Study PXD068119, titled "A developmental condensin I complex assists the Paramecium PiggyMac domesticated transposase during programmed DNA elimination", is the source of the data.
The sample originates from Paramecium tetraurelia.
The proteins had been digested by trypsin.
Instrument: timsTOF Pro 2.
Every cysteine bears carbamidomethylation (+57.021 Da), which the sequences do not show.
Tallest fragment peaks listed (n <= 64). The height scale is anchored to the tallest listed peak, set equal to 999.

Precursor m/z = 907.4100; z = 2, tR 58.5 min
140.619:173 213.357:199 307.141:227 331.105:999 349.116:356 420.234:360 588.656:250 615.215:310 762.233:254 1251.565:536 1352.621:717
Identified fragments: y2+ at 307.14 | y3+ at 420.23 | y10+ at 1251.57 | y11+ at 1352.62 | b3+ at 349.12 | b3-H2O+ at 331.11
Peptide call: CSTITDQDVCTILCK
How sure: 0.55
Competing matches: CSTITDQDVCTLLCK (0.35)
Leucine and isoleucine cannot be told apart here.